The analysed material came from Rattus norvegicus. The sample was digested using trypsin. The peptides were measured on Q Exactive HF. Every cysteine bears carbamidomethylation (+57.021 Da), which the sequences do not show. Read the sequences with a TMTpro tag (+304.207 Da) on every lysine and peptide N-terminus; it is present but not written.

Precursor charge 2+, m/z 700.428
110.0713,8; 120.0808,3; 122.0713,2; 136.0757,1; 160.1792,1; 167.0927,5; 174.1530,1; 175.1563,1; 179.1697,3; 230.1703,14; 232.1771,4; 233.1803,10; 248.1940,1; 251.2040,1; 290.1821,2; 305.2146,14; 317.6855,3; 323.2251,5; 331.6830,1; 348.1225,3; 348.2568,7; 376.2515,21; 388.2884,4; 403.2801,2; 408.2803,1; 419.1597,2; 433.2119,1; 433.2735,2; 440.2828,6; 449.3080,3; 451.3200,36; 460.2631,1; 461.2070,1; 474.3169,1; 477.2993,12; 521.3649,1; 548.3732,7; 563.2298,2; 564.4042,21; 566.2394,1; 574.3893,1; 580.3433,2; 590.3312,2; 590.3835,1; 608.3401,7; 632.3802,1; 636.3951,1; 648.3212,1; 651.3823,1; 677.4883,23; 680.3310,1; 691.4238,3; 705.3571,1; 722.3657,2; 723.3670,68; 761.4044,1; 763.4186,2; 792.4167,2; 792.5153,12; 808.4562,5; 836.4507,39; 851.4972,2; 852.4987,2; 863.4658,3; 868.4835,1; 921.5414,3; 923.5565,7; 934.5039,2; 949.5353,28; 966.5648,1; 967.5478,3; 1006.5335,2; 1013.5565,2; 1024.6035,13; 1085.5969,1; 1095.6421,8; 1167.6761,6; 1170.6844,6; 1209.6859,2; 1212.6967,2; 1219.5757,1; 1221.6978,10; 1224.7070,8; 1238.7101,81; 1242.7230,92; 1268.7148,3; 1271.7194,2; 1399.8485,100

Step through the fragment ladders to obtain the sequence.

From precursor m/z 700.428 and charge 2+, the neutral mass comes to 1398.841 Da.

y series, C-terminal end first, starting from the mass of water plus a proton (19.018):
y1 451.3200: +432.3022 = K(+304.21)
y2 564.4042: +113.0842 = L/I
y3 677.4883: +113.0841 = L/I
y4 792.5153: +115.0270 = D
y5 923.5565: +131.0412 = M
y6 1024.6035: +101.0470 = T
Whole peptide (MH+) minus the last y ion: 375.25 = A with the terminal +304.21

b series, read from the N-terminus, starting from a proton (1.007):
b1 376.2515: +375.2442 = A with the terminal +304.21
b2 477.2993: +101.0478 = T
b3 608.3401: +131.0408 = M
b4 723.3670: +115.0269 = D
b5 836.4507: +113.0837 = L/I
b6 949.5353: +113.0846 = L/I
From the last b ion up to MH+ less water: 432.30 = K(+304.21)

Match = ATMDIIK, mass (calc.) = 1398.840 Da. The ladders do not distinguish L from I.

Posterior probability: 99%
Peak identities: 305.2146 is cleaved tag, 348.1225 is int TMD, 348.2568 is a1, 376.2515 is b1, 449.3080 is a2, 451.3200 is y1, 461.2070 is int TMDI, 477.2993 is b2, 564.4042 is y2, 580.3433 is a3, 590.3312 is b3-H2O, 608.3401 is b3, 677.4883 is y3, 691.4238 is precursor-H2O 2+, 705.3571 is b4-H2O, 723.3670 is b4, 792.5153 is y4, 808.4562 is a5, 836.4507 is b5, 921.5414 is a6, 923.5565 is y5, 949.5353 is b6, 1024.6035 is y6, 1399.8485 is precursor